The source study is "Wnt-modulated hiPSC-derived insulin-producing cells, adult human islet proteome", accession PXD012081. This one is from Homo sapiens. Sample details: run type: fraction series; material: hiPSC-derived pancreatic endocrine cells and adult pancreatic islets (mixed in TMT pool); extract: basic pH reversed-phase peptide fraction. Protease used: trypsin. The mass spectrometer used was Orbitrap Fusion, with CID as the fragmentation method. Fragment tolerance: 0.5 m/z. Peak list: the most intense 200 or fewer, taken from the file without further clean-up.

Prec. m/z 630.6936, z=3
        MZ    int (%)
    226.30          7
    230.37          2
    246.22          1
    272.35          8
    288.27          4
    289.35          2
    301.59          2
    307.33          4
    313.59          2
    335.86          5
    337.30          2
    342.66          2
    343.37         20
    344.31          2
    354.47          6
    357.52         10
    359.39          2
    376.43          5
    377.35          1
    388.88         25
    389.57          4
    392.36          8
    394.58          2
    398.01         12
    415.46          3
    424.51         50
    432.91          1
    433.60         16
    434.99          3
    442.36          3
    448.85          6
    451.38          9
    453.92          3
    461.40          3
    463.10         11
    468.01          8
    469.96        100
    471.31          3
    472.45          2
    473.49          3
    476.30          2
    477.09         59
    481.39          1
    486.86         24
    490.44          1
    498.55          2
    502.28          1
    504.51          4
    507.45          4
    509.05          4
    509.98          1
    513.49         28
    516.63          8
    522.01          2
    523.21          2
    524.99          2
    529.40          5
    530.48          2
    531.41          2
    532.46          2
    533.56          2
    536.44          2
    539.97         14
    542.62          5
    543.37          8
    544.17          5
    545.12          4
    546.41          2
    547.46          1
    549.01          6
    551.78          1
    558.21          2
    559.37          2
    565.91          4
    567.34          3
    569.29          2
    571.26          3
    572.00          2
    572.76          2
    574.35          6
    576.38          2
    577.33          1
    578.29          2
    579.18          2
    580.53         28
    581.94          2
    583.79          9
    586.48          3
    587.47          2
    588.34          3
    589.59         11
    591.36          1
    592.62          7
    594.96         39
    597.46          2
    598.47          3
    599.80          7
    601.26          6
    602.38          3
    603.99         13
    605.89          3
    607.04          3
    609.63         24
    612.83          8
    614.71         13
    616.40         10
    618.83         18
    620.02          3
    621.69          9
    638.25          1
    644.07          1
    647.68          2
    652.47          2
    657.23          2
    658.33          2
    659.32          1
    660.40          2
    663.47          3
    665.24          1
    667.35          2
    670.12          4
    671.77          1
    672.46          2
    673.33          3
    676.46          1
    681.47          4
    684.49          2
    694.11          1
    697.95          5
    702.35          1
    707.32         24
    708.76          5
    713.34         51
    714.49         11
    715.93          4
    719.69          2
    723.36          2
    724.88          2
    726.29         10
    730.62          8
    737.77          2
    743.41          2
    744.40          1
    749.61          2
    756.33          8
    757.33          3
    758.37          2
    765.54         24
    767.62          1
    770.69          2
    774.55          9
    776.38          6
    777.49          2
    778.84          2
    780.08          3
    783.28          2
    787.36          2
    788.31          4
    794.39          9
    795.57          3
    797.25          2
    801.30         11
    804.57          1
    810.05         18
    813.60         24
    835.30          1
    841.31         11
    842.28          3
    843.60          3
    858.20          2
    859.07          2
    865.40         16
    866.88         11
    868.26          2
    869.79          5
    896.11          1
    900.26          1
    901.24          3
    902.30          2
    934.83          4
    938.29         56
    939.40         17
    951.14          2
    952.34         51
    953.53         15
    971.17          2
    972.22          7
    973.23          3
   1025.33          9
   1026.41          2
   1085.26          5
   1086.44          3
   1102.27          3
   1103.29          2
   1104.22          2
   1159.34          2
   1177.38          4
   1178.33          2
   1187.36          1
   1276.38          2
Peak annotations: 616.40 y6, 713.34 y7, 841.31 y8, 938.29 y9, 469.96 y9++, 1025.33 y10, 513.49 y10++, 726.29 y15++, 707.32 b5, 794.39 b6, 865.40 b7, 952.34 b8, 477.09 b8++, 589.59 b10++, 810.05 b15++, 343.37 b1 or y3, 765.54 b14-H2O++ or y16-H2O++, 774.55 b14++ or y16++, 714.49 y7 iso1, 795.57 b6 iso1, 842.28 y8 iso1, 939.40 y9 iso1, 953.53 b8 iso1, 1026.41 y10 iso1
Hits:
  (tmt)-LPPGLSASPQPSSVAPR, probability 99%
PTMs: a TMT 6/10/11-plex tag on the N-terminus
Calculated monoisotopic mass: 1889.0574 Da
Intensity explained: 41%
Bonds covered: 9 of 16
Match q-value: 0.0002
Taxon: Homo sapiens